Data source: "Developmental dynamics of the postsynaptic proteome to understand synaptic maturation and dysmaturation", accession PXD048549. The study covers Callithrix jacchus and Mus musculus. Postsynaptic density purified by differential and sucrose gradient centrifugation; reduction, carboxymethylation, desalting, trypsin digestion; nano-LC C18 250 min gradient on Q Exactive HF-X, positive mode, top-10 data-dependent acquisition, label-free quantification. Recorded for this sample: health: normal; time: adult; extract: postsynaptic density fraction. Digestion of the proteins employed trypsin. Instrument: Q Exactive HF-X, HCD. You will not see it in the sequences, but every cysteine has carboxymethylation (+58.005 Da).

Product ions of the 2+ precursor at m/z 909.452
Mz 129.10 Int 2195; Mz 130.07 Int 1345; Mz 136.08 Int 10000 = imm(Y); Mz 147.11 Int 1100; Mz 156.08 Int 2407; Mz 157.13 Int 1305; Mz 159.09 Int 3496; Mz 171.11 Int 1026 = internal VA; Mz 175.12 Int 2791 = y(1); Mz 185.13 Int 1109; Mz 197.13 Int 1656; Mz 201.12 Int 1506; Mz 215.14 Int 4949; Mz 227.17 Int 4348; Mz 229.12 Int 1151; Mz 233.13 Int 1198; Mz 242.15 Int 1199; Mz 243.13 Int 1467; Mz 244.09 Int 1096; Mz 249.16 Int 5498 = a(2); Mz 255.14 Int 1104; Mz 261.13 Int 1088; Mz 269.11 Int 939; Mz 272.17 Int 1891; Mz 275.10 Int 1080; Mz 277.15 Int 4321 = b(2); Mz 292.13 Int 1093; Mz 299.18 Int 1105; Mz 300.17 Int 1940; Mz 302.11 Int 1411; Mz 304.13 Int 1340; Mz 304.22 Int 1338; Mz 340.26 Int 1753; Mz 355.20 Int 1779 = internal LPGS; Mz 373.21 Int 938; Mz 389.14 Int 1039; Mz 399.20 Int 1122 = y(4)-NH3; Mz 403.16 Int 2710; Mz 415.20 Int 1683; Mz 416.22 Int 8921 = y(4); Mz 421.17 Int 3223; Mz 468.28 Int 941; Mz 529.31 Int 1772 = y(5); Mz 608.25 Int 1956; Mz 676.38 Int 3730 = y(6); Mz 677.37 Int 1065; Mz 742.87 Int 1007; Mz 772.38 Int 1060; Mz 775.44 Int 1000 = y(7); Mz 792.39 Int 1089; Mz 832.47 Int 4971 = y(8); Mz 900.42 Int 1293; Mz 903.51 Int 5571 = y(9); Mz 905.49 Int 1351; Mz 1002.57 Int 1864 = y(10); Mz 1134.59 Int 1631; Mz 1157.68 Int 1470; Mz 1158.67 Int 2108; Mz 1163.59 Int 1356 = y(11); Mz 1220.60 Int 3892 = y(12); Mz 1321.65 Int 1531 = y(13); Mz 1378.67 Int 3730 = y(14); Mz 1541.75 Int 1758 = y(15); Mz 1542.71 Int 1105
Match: YLYGTGCVAGVFLPGSR [99%]
Calculated monoisotopic mass: 1816.8818 Da
Cleavages seen: 13 of 16
Source protein: Plectin (PLEC, A0A5F4WBT7)
Protein positions: 3690-3706
Measured neutral mass: 1816.889 Da
Order not shown by the fragments: Y1-L2, P14-S16